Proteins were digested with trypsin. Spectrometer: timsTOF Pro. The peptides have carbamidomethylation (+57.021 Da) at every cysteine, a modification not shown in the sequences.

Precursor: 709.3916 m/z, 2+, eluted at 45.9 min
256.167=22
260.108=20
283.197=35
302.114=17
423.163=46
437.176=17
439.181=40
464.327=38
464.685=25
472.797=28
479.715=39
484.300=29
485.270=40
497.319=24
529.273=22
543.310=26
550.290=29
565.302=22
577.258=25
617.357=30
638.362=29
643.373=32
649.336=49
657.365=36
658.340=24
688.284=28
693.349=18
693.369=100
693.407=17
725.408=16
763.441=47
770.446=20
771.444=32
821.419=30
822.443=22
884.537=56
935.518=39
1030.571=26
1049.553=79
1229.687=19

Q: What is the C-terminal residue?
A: The residue is arginine (R).

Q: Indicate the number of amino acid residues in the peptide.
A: Length: 13 residues.

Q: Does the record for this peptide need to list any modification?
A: No.

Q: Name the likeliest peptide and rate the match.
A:
1) AALLDLQQTFAAR - 0.99

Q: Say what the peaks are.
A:
256.167  b(3)
565.302  y(5)
638.362  y(11)++
693.369  y(6)
725.408  b(7)
821.419  y(7)
1049.553  y(9)

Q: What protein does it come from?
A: Cytidylate kinase (cmk, B8H6A7), residues 94 to 106.

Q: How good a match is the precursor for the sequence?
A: Expected m/z 709.3935; deviation -2.7 ppm.

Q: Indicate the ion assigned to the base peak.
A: The signal at m/z 693.369 is annotated y(6): the last 6 residues (QTFAAR), charge 1+.

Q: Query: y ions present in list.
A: y5, y6, y7, y9 and y11.